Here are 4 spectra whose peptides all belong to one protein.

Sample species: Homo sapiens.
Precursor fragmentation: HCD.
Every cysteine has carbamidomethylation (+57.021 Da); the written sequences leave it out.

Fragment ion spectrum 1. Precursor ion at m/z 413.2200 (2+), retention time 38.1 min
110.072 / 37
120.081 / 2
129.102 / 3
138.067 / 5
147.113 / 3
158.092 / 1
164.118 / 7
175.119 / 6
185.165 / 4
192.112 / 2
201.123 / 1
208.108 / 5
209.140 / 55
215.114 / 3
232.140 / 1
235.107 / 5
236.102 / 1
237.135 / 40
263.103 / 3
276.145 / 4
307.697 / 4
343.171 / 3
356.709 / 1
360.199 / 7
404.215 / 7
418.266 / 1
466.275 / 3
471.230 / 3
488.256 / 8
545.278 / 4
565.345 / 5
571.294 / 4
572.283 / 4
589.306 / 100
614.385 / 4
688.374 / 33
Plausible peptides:
- HVTQGAGR, confident, 99%
Interpreted peaks:
110.072 / 37 [immonium H]
120.081 / 2 [n/a]
129.102 / 3 [n/a]
138.067 / 5 [n/a]
147.113 / 3 [n/a]
158.092 / 1 [y1-17]
164.118 / 7 [n/a]
175.119 / 6 [y1]
185.165 / 4 [n/a]
192.112 / 2 [n/a]
201.123 / 1 [internal VT]
208.108 / 5 [n/a]
209.140 / 55 [a2]
215.114 / 3 [y2-17]
232.140 / 1 [y2]
235.107 / 5 [n/a]
236.102 / 1 [n/a]
237.135 / 40 [b2]
263.103 / 3 [n/a]
276.145 / 4 [n/a]
307.697 / 4 [n/a]
343.171 / 3 [y4-17]
356.709 / 1 [n/a]
360.199 / 7 [y4]
404.215 / 7 [parent-18(2+)]
418.266 / 1 [n/a]
466.275 / 3 [n/a]
471.230 / 3 [y5-17]
488.256 / 8 [y5]
545.278 / 4 [n/a]
565.345 / 5 [n/a]
571.294 / 4 [y6-18]
572.283 / 4 [y6-17]
589.306 / 100 [y6]
614.385 / 4 [n/a]
688.374 / 33 [y7]

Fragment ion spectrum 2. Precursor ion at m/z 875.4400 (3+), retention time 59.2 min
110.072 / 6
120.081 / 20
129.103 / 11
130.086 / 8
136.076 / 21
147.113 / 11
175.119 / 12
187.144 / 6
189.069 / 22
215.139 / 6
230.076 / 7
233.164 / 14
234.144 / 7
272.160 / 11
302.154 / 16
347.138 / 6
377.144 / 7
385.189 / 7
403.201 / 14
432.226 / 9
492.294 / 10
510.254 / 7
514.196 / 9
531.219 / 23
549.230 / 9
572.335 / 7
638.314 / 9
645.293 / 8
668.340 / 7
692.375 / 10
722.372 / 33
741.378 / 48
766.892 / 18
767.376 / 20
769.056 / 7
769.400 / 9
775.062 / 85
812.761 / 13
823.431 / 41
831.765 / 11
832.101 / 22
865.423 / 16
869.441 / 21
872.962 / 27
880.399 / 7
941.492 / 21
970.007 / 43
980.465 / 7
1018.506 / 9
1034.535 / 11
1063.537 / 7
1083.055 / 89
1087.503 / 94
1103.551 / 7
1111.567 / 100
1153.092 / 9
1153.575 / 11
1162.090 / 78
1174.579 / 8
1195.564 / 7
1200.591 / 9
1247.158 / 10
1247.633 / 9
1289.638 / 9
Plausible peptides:
- MGITGPEGHVLSRPEELEAEAVFR, fairly confident, 90%
Interpreted peaks:
110.072 / 6 [immonium H]
120.081 / 20 [immonium F]
129.103 / 11 [n/a]
130.086 / 8 [n/a]
136.076 / 21 [n/a]
147.113 / 11 [n/a]
175.119 / 12 [y1]
187.144 / 6 [internal IT-28]
189.069 / 22 [b2]
215.139 / 6 [internal IT]
230.076 / 7 [n/a]
233.164 / 14 [n/a]
234.144 / 7 [n/a]
272.160 / 11 [internal GIT]
302.154 / 16 [b3]
347.138 / 6 [n/a]
377.144 / 7 [n/a]
385.189 / 7 [b4-18]
403.201 / 14 [b4]
432.226 / 9 [n/a]
492.294 / 10 [y4]
510.254 / 7 [n/a]
514.196 / 9 [n/a]
531.219 / 23 [n/a]
549.230 / 9 [n/a]
572.335 / 7 [n/a]
638.314 / 9 [n/a]
645.293 / 8 [n/a]
668.340 / 7 [b13(2+)]
692.375 / 10 [y6]
722.372 / 33 [n/a]
741.378 / 48 [n/a]
766.892 / 18 [y13(2+)]
767.376 / 20 [n/a]
769.056 / 7 [n/a]
769.400 / 9 [n/a]
775.062 / 85 [y21(3+)]
812.761 / 13 [y22(3+)]
823.431 / 41 [y14(2+)]
831.765 / 11 [y23(3+)]
832.101 / 22 [y23(3+) 13C]
865.423 / 16 [n/a]
869.441 / 21 [parent-18(3+)]
872.962 / 27 [y15(2+)]
880.399 / 7 [b9]
941.492 / 21 [y16(2+)]
970.007 / 43 [y17(2+)]
980.465 / 7 [n/a]
1018.506 / 9 [n/a]
1034.535 / 11 [y18(2+)]
1063.537 / 7 [y9]
1083.055 / 89 [y19(2+)]
1087.503 / 94 [n/a]
1103.551 / 7 [n/a]
1111.567 / 100 [y20(2+)]
1153.092 / 9 [y21-18(2+)]
1153.575 / 11 [y21-17(2+)]
1162.090 / 78 [y21(2+)]
1174.579 / 8 [y10-18]
1195.564 / 7 [n/a]
1200.591 / 9 [n/a]
1247.158 / 10 [n/a]
1247.633 / 9 [n/a]
1289.638 / 9 [y11]

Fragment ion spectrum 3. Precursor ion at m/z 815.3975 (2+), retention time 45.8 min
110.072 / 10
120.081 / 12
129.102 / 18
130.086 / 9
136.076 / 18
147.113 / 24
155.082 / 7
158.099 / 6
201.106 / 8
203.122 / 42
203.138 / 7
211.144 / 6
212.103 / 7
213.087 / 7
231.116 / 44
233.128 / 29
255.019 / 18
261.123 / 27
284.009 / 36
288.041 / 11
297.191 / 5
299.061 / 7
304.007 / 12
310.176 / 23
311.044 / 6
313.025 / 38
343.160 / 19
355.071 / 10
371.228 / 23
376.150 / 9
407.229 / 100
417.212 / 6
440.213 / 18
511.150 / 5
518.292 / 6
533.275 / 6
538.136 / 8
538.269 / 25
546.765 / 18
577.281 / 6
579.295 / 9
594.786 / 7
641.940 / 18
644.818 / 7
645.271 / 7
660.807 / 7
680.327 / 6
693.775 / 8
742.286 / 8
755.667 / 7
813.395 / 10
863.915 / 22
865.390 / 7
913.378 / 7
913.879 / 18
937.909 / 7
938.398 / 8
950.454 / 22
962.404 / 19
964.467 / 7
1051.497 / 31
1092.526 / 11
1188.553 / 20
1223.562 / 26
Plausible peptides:
- GGIDVHTHFQMPYK, confident, 99%
Interpreted peaks:
110.072 / 10 [immonium H]
120.081 / 12 [immonium F]
129.102 / 18 [y1-18]
130.086 / 9 [y1-17]
136.076 / 18 [immonium Y]
147.113 / 24 [y1]
155.082 / 7 [n/a]
158.099 / 6 [n/a]
201.106 / 8 [n/a]
203.122 / 42 [n/a]
203.138 / 7 [n/a]
211.144 / 6 [n/a]
212.103 / 7 [n/a]
213.087 / 7 [n/a]
231.116 / 44 [n/a]
233.128 / 29 [internal PY-28]
255.019 / 18 [n/a]
261.123 / 27 [internal PY]
284.009 / 36 [n/a]
288.041 / 11 [n/a]
297.191 / 5 [n/a]
299.061 / 7 [n/a]
304.007 / 12 [n/a]
310.176 / 23 [y2]
311.044 / 6 [n/a]
313.025 / 38 [n/a]
343.160 / 19 [b4]
355.071 / 10 [n/a]
371.228 / 23 [n/a]
376.150 / 9 [n/a]
407.229 / 100 [y3]
417.212 / 6 [n/a]
440.213 / 18 [n/a]
511.150 / 5 [n/a]
518.292 / 6 [n/a]
533.275 / 6 [n/a]
538.136 / 8 [n/a]
538.269 / 25 [y4]
546.765 / 18 [b10(2+)]
577.281 / 6 [n/a]
579.295 / 9 [b6]
594.786 / 7 [y9(2+)]
641.940 / 18 [n/a]
644.818 / 7 [n/a]
645.271 / 7 [n/a]
660.807 / 7 [b12(2+)]
680.327 / 6 [b7]
693.775 / 8 [n/a]
742.286 / 8 [n/a]
755.667 / 7 [n/a]
813.395 / 10 [y6]
863.915 / 22 [n/a]
865.390 / 7 [n/a]
913.378 / 7 [n/a]
913.879 / 18 [n/a]
937.909 / 7 [n/a]
938.398 / 8 [n/a]
950.454 / 22 [y7]
962.404 / 19 [n/a]
964.467 / 7 [b9]
1051.497 / 31 [y8]
1092.526 / 11 [b10]
1188.553 / 20 [y9]
1223.562 / 26 [b11]

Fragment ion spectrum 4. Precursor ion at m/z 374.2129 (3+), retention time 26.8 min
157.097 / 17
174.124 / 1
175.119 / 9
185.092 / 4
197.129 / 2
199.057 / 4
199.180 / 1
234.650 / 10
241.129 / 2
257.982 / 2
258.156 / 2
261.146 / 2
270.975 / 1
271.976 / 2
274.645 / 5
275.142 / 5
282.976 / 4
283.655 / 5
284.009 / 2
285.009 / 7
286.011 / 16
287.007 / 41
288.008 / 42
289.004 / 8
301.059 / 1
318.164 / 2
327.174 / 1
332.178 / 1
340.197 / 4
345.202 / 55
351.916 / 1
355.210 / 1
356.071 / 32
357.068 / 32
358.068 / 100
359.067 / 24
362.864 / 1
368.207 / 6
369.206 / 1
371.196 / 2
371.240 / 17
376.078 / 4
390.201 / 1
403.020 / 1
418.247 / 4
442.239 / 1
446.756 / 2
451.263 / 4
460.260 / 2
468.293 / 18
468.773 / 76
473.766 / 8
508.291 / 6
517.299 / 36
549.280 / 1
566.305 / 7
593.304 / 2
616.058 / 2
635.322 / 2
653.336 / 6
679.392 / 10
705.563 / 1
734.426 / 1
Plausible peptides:
- SPTRPNPPVR, confident, 99%
Interpreted peaks:
157.097 / 17 [a2]
174.124 / 1 [n/a]
175.119 / 9 [y1]
185.092 / 4 [b2]
197.129 / 2 [n/a]
199.057 / 4 [n/a]
199.180 / 1 [n/a]
234.650 / 10 [y4(2+)]
241.129 / 2 [n/a]
257.982 / 2 [n/a]
258.156 / 2 [n/a]
261.146 / 2 [b5-18(2+)]
270.975 / 1 [n/a]
271.976 / 2 [n/a]
274.645 / 5 [n/a]
275.142 / 5 [n/a]
282.976 / 4 [n/a]
283.655 / 5 [n/a]
284.009 / 2 [n/a]
285.009 / 7 [n/a]
286.011 / 16 [n/a]
287.007 / 41 [n/a]
288.008 / 42 [n/a]
289.004 / 8 [n/a]
301.059 / 1 [n/a]
318.164 / 2 [b6-18(2+)]
327.174 / 1 [b6(2+)]
332.178 / 1 [n/a]
340.197 / 4 [y6(2+)]
345.202 / 55 [y9(3+)]
351.916 / 1 [n/a]
355.210 / 1 [internal PTR]
356.071 / 32 [n/a]
357.068 / 32 [n/a]
358.068 / 100 [n/a]
359.067 / 24 [n/a]
362.864 / 1 [n/a]
368.207 / 6 [parent-18(3+)]
369.206 / 1 [n/a]
371.196 / 2 [n/a]
371.240 / 17 [y3]
376.078 / 4 [n/a]
390.201 / 1 [n/a]
403.020 / 1 [n/a]
418.247 / 4 [y7(2+)]
442.239 / 1 [b4]
446.756 / 2 [n/a]
451.263 / 4 [y4-17]
460.260 / 2 [y8-17(2+)]
468.293 / 18 [y4]
468.773 / 76 [y8(2+)]
473.766 / 8 [n/a]
508.291 / 6 [y9-18(2+)]
517.299 / 36 [y9(2+)]
549.280 / 1 [n/a]
566.305 / 7 [internal PTRPN]
593.304 / 2 [n/a]
616.058 / 2 [n/a]
635.322 / 2 [b6-18]
653.336 / 6 [b6]
679.392 / 10 [y6]
705.563 / 1 [n/a]
734.426 / 1 [n/a]

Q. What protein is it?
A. Dihydropyrimidinase-related protein 3 (DPYSL3, Q14195).

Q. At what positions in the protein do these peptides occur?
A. GGIDVHTHFQMPYK (68-81), MGITGPEGHVLSRPEELEAEAVFR (215-238), HVTQGAGR (460-467), SPTRPNPPVR (522-531).

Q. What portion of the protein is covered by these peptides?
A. The covered part amounts to 56 of 570 residues (10%).